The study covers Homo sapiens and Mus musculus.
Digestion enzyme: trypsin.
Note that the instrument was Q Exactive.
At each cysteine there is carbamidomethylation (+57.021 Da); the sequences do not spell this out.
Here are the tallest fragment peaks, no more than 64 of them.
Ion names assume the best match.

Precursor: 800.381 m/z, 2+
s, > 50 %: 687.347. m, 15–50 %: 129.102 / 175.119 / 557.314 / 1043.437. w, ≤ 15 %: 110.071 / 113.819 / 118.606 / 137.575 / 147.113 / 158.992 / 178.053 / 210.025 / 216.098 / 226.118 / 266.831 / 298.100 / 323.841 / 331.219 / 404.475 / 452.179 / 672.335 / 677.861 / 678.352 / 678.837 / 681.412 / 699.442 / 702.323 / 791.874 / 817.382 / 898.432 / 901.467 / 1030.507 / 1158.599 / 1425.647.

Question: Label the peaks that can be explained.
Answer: [(687.347, "y11^2"), (557.314, "y4"), (1043.437, "b9"), (175.119, "y1"), (702.323, "b6"), (898.432, "y7"), (331.219, "y2"), (452.179, "b4"), (1425.647, "b12"), (678.352, "y11-18^2"), (791.874, "parent-17^2"), (226.118, "PQ internal"), (672.335, "y5"), (678.837, "y11-17^2"), (110.071, "imm H")]

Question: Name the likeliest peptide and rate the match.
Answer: (-17.03)-QDPQLHPEDPERR (confidence 99%)

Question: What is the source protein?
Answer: Large ribosomal subunit protein bL28m (MRPL28, Q13084, Homo sapiens), residues 172 to 184.